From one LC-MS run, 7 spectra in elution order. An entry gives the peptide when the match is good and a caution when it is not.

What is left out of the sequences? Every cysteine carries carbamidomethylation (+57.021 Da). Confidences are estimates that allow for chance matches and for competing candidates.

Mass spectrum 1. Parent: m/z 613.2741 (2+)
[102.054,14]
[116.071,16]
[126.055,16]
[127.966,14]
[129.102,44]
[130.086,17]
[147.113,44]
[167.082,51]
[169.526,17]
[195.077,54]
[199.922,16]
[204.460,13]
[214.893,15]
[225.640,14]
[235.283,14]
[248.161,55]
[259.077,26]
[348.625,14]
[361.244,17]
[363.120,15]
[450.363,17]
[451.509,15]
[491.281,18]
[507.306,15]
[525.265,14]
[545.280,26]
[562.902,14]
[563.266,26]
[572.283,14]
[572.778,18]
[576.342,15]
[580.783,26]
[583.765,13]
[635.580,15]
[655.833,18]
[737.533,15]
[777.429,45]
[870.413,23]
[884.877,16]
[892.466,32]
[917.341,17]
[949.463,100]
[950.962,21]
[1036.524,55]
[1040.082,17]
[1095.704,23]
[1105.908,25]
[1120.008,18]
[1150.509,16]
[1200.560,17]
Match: [Acetyl]-M[Oxidation]SGDNSSQLTK (confidence 99%)
Chemical formula: C47H80N14O22S; Mass error: +3.6 ppm; Organism: Homo sapiens; Stretches of unproven order: M1-S2, G3-S6, S7-Q8
Fragment assignments:
- y9, 949.463
- y2, 248.161
- y1-H2O, 129.102
- y1, 147.113
- b2-H2O, 259.077
- y1-NH3, 130.086
- y3, 361.244
- y5, 576.342

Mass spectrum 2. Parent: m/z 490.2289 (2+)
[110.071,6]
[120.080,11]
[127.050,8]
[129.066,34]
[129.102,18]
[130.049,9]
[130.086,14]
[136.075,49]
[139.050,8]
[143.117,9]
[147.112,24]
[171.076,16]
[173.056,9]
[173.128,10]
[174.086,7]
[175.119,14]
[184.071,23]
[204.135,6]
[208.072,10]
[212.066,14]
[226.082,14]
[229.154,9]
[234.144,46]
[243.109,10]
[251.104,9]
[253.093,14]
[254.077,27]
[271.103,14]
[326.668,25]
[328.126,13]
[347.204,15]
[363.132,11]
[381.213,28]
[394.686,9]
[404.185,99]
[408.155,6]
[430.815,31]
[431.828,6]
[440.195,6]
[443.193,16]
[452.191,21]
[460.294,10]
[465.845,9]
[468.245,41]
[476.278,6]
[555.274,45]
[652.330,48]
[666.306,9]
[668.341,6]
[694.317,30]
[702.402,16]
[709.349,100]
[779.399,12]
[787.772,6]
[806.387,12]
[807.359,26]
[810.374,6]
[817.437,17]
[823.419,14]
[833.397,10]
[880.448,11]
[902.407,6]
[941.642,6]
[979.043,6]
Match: [Acetyl]-NNGPSSFSK (confidence 99%)
Chemical formula: C41H62N12O16; Mass error: +2.6 ppm; Organism: Homo sapiens; Stretches of unproven order: N1-N2
Fragment assignments:
- y7, 709.349
- y6, 652.330
- y2, 234.144
- y5, 555.274
- y4, 468.245
- a1, 129.066
- y3, 381.213
- b2-NH3, 254.077
- y6++, 326.668
- y1, 147.112
- y1-H2O, 129.102
- b2, 271.103
- y1-NH3, 130.086
- b2-H2O, 253.093
- b3, 328.126
- immonium F, 120.080
- a2, 243.109
- b4-NH3, 408.155

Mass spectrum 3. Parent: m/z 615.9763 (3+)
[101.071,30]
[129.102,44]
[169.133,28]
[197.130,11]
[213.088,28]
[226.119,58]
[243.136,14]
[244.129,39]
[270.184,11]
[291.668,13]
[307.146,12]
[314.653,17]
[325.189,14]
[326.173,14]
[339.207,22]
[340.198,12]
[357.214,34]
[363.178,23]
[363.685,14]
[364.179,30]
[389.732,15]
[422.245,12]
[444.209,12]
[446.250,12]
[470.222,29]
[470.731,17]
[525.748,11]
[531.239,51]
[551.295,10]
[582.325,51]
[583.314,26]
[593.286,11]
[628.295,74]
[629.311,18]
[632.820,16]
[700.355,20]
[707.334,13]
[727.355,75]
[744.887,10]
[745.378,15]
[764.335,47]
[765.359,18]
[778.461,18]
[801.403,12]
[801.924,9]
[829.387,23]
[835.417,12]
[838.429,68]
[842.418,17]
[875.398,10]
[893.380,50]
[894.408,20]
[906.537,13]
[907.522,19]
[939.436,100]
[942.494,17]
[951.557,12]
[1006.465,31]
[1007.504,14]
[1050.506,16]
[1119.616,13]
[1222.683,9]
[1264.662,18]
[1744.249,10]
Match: DKLPQPVQ[Deamidated]PDPVSHCK (confidence 65%); alternatively DKLPQPVQPDPVSHCK with an M+1 precursor (confidence 30%)
A deamidated peptide is hard to tell from a heavier isotope of the unmodified one.
Organism: Homo sapiens
Fragment assignments for the first candidate:
- y8, 939.436
- y6, 727.355
- b2-H2O, 226.119
- y4, 531.239
- b5, 582.325
- y1-H2O, 129.102
- b2, 244.129
- b3, 357.214
- y6++, 364.179
- immonium Q, 101.071
- y8++, 470.222
- b3-H2O, 339.207
- b7++, 389.732
- internal QPV, 325.189
- internal PVQ[Deamidated], 326.173
- b5++, 291.668
- y3, 444.209
- b6++, 340.198
- y2, 307.146

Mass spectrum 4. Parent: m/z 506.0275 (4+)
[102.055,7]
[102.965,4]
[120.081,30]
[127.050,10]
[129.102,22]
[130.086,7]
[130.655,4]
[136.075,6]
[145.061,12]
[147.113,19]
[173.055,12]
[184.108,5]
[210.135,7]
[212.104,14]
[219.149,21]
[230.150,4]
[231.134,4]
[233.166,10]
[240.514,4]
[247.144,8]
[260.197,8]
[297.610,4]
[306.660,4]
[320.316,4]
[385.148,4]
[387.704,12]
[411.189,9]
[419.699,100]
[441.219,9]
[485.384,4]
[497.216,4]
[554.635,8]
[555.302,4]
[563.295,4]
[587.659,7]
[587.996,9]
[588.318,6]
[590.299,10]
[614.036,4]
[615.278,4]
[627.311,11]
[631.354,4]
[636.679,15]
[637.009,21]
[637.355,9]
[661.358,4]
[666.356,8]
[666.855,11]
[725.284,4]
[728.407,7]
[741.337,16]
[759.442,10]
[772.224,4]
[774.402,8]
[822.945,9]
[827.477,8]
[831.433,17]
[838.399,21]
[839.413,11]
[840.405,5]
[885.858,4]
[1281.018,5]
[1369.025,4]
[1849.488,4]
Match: IFVTTKNSKN[Deamidated]QGIEEALK (confidence 35%); alternatively IFVTTKN[Deamidated]SKNQGIEEALK (confidence 30%); alternatively IFVTTKNSKNQ[Deamidated]GIEEALK (confidence 20%)
Localization is not certain.
Organism: Homo sapiens
Fragment assignments for the first candidate:
- immonium F, 120.081
- y1-H2O, 129.102
- y17+++ iso1, 637.009
- y1, 147.113
- y15++, 831.433
- y17+++, 636.679
- y12++ iso1, 666.855
- y7, 759.442
- a2, 233.166
- y16+++ iso1, 587.996
- y15-NH3++, 822.945
- y2, 260.197
- y15+++, 554.635
- y12++, 666.356
- immonium E, 102.055
- y1-NH3, 130.086
- y16+++, 587.659

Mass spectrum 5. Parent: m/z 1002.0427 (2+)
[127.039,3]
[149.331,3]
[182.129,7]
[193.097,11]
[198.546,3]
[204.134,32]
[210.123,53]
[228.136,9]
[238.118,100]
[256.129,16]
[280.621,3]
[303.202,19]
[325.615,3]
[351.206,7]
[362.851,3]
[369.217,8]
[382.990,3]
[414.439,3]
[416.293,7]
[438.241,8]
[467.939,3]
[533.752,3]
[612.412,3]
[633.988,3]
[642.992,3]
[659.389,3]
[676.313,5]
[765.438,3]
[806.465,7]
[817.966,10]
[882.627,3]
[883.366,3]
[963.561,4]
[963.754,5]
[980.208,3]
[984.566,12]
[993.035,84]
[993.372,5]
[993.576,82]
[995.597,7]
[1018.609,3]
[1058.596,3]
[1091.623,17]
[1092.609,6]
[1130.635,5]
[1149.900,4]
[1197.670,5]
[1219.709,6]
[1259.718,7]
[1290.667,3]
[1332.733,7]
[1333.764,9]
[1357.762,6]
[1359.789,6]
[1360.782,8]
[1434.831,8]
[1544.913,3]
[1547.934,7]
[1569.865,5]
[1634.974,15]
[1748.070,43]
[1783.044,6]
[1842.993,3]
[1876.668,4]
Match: [Acetyl]-NVLSLTNKGEVFNELVGK (confidence 90%)
Chemical formula: C89H147N23O29; Mass error: -1.3 ppm; Organism: Homo sapiens; Stretches of unproven order: N1-V2, S4-V11, N13-E14, G17-K18
Fragment assignments:
- b2-H2O, 238.118
- prec-H2O++, 993.035
- y2, 204.134
- y3, 303.202
- b2, 256.129
- a2, 228.136
- b4-H2O, 438.241
- b3, 369.217
- b3-H2O, 351.206
- y4, 416.293
- b11, 1197.670
- y14-H2O++, 765.438
- y6, 659.389

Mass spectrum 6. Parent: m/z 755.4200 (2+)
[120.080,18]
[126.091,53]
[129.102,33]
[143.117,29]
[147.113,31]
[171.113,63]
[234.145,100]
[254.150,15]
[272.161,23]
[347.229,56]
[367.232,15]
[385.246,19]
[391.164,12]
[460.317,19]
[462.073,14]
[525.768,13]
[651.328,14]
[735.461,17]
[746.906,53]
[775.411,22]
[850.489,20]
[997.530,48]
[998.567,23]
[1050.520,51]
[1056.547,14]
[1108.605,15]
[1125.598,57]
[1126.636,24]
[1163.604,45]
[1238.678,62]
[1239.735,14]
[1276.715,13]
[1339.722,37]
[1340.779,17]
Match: [Acetyl]-KTIQFDFQILSK (confidence 99%)
Chemical formula: C71H112N16O20; Mass error: +1.0 ppm; Organism: Homo sapiens; Stretches of unproven order: F5-D6, F7-Q8
Fragment assignments:
- y2, 234.145
- b1, 171.113
- y10, 1238.678
- y9, 1125.598
- y3, 347.229
- prec-NH3++, 746.906
- b8, 1050.520
- y8, 997.530
- b9, 1163.604
- y11, 1339.722
- y1-H2O, 129.102
- y1, 147.113
- a1, 143.117
- b2, 272.161
- b6, 775.411
- y4, 460.317
- b3, 385.246
- immonium F, 120.080
- b2-H2O, 254.150
- b3-H2O, 367.232
- b10, 1276.715
- b8++, 525.768
- internal QFD, 391.164

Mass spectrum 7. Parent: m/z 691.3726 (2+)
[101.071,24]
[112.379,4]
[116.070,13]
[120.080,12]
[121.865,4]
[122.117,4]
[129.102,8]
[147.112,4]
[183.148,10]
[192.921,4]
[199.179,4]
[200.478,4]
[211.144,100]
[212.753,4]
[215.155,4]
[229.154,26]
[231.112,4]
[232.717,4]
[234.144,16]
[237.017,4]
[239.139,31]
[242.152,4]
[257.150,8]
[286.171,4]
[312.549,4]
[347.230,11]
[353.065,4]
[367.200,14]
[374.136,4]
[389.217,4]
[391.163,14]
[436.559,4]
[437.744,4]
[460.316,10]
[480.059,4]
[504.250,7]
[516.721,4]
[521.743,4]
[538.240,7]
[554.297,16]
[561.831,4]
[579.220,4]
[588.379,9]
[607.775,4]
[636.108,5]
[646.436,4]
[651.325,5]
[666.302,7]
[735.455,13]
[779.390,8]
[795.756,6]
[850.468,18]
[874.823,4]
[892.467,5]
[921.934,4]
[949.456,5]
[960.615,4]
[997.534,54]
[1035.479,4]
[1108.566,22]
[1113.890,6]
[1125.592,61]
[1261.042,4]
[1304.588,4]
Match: [Acetyl]-TIQFDFQILSK (confidence 99%)
Chemical formula: C65H100N14O19; Mass error: +1.3 ppm; Organism: Homo sapiens; Stretches of unproven order: T1-I2
Fragment assignments:
- y9, 1125.592
- y8, 997.534
- b2-H2O, 239.139
- a2, 229.154
- immonium Q, 101.071
- y9-NH3, 1108.566
- y7, 850.468
- y9-H2O++, 554.297
- y2, 234.144
- internal QFD, 391.163
- b3-H2O, 367.200
- a1, 116.070
- y6, 735.455
- immonium F, 120.080
- y3, 347.230
- y4, 460.316
- y5, 588.379
- y1-H2O, 129.102
- b2, 257.150
- internal IQFD, 504.250
- internal IQF, 389.217
- internal IQ, 242.152
- y1, 147.112
- y5-NH3++, 286.171

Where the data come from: Species: Homo sapiens. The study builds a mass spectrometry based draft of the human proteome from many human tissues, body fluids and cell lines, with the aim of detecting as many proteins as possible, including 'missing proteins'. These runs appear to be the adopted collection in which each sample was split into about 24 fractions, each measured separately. Digest: trypsin. The spectra were recorded with HCD fragmentation.